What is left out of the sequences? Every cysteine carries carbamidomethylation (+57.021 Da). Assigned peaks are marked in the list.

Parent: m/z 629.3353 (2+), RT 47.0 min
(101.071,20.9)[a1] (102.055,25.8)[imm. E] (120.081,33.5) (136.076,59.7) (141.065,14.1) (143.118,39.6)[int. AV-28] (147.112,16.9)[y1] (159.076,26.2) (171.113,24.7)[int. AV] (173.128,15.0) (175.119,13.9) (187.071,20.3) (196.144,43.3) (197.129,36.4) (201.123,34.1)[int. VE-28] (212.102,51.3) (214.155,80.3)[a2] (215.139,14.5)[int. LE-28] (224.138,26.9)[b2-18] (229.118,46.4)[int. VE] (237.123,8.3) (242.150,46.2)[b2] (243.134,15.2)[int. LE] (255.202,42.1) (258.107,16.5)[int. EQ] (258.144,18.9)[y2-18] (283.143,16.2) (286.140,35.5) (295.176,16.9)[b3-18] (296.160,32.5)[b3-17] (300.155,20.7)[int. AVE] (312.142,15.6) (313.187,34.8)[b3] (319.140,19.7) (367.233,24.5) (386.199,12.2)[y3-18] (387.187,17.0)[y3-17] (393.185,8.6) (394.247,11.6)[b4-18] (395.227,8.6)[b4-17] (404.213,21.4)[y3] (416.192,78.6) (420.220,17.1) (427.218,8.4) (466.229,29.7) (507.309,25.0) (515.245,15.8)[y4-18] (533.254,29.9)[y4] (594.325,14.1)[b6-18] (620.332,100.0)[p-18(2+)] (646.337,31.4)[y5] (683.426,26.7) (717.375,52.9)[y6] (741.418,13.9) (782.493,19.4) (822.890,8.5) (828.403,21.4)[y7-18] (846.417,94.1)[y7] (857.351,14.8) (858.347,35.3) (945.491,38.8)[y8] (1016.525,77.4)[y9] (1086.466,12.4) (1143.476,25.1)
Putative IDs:
1. QLAVEALEQEK [99%]
Modifications: none
Formula: C54H92N14O20
Theoretical neutral mass: 1256.6612 Da
Explained intensity: 57%
Bond coverage: 8 of 10
From protein: Nestin (NES, P48681)
Protein's organism: Homo sapiens
Neutral mass: 1256.656 Da
Residues whose order the peaks leave open: Q1-L2, Q9-E10

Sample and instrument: Material from Homo sapiens was analysed. Sample details: run type: fraction series; material: primary fibroblasts, quiescent; genotype: mixed 1:1: Atg5 knockout and wild type with vector; method: SILAC 13C6 Arg/Lys heavy (wild type) vs light (Atg5-/-), high-pH fractionation, Q Exactive; silac mix: heavy wild type plus vector, light Atg5-/-; fraction: fraction 2. The spectra were recorded with HCD fragmentation.